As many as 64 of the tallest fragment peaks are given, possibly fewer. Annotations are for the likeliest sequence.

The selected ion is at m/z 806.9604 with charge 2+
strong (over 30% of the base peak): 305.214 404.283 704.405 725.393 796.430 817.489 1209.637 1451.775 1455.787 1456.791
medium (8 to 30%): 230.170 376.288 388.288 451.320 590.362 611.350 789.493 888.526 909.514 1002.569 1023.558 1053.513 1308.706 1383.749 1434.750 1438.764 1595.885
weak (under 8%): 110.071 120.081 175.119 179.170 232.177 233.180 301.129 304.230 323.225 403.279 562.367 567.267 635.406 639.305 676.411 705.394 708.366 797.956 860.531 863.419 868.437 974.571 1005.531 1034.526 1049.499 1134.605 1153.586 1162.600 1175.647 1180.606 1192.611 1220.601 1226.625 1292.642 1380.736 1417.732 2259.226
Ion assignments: 451.320 (y1+ +K(+304.21)), 611.350 (y2+ +C(+57.02)), 725.393 (y3+ +N), 796.430 (y4+ +A), 909.514 (y5+ +L), 1023.558 (y6+ +N), 1209.637 (y7+ +W), 404.283 (b1+ +(+304.21)-V), 590.362 (b2+ +W), 704.405 (b3+ +N), 817.489 (b4+ +L), 888.526 (b5+ +A), 1002.569 (b6+ +N), 1162.600 (b7+ +C(+57.02)), 708.366 (y3-NH3+), 1192.611 (y7-NH3+), 376.288 (a1+), 562.367 (a2+), 676.411 (a3+), 789.493 (a4+), 860.531 (a5+), 974.571 (a6+), 1134.605 (a7+), 797.956 (parent-H2O++), 301.129 (internal WN), 305.214 (tag ion)
Proposed peptides: {"(+304.21)-VWNLANC(+57.02)K(+304.21)": "near certain"}
Formula: C60[13C]14H119N15[15N]4O18S
Precursor mass error: +0.6 ppm
Cleavages seen: 7 of 7
Order taken from the database: none

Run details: The sample derives from Rattus norvegicus. The sample: material: hippocampus; time: young adult (8 weeks old at start); tmt mix: ethanol gavage and water gavage rats; fraction: 21. Cleavage enzyme: trypsin. Source instrument: Q Exactive HF.